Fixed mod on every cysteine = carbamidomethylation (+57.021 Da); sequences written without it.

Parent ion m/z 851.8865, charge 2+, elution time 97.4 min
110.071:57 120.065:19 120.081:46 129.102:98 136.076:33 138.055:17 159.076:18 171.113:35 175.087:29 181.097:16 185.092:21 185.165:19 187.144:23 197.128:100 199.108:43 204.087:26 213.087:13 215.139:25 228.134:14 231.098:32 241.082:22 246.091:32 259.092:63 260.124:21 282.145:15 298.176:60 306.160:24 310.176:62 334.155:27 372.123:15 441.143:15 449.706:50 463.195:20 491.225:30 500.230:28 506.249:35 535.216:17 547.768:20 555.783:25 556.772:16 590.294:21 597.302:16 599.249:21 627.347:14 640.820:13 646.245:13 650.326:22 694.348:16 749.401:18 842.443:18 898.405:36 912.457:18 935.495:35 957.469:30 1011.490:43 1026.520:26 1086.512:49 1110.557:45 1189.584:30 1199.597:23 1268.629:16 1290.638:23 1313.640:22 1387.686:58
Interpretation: EEMNLEDSANFIKY
Confidence: very strong
Mods: none | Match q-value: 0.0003 | Taxon: Bos taurus | Neutral mass: 1701.758 Da
Ion assignments: 259.092 [b(2)], 310.176 [y(2)], 1086.512 [y(9)], 120.081 [imm(F)], 136.076 [imm(Y)], 231.098 [a(2)], 957.469 [y(8)], 1199.597 [y(10)], 241.082 [b(2)-H2O], 1313.640 [y(11)], 599.249 [b(5)-H2O], 842.443 [y(7)], 372.123 [b(3)-H2O]

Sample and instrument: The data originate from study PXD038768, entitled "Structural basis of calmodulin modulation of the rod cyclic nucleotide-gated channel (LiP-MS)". The sample was prepared from Bos taurus. Experimental condition: material: rod outer segment membranes. The proteins were cleaved with trypsin. The instrument in this experiment was Orbitrap Exploris 480; ions were fragmented by HCD.